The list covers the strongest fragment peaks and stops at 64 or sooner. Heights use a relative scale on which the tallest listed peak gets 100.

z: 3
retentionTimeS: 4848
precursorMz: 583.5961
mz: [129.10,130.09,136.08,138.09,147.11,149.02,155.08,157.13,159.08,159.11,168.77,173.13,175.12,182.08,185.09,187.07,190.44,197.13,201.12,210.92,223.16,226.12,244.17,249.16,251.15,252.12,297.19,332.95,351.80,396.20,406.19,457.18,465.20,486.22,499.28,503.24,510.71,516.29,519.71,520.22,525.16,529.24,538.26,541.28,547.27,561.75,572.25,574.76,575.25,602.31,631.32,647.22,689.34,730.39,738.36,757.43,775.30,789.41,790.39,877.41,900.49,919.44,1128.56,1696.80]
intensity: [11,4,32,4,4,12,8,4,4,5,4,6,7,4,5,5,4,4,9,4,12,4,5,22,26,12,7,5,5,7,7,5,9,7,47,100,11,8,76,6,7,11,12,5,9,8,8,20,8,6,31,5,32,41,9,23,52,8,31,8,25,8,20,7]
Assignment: HIYN(+0.98)MDPSTSVPC(+57.02)AR - 99%
Calculated monoisotopic mass: 1747.7658 Da
Error: +0.4 ppm
Backbone bonds with an ion: 10 of 14
Source protein: Laminin subunit alpha-4 (LAMA4, Q16363)
Peaks accounted for:
136.08 → imm. Y
175.12 → y1
223.16 → a2
251.15 → b2
252.12 → y4(2+)
396.20 → b3-18
406.19 → y3
486.22 → y4-17
503.24 → y4
525.16 → internal YN(+0.98)MD
529.24 → b4
602.31 → y5
689.34 → y6
775.30 → b6
790.39 → y7
877.41 → y8

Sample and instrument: The material is from Homo sapiens. Protease for the digest: trypsin. Fragmentation = HCD.